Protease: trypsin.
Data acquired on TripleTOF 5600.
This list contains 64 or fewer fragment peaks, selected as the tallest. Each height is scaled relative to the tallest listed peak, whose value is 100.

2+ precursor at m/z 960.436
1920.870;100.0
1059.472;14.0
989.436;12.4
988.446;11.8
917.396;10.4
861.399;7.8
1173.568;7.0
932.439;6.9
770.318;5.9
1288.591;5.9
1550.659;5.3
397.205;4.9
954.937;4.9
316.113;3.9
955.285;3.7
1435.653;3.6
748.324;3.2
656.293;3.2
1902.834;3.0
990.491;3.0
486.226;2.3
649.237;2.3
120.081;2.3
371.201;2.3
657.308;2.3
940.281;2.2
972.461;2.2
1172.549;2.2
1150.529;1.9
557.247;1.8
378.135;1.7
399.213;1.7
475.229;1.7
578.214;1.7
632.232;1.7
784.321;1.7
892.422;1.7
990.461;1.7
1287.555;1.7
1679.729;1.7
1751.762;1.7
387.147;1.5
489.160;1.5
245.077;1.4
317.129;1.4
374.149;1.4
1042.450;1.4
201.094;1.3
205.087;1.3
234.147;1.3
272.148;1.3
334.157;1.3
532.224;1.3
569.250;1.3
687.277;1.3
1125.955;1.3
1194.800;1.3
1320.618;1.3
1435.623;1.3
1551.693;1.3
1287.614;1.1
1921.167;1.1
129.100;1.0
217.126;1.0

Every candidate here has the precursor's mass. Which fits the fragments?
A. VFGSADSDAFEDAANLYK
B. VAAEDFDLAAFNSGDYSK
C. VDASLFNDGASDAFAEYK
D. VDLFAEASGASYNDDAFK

B
The number of matched b and y ions is 0 for A, 14 for B, 2 for C and 0 for D.

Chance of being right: 99%
Fragment annotation: [(1059.472, "y10"), (988.446, "y9"), (917.396, "y8"), (861.399, "b8"), (932.439, "b9"), (770.318, "y7"), (397.205, "y3"), (316.113, "int. AED"), (748.324, "b7"), (656.293, "y6"), (486.226, "b5"), (120.081, "immonium F"), (1172.549, "y11"), (1150.529, "b11"), (1042.450, "y10-NH3"), (234.147, "y2"), (569.250, "y5")]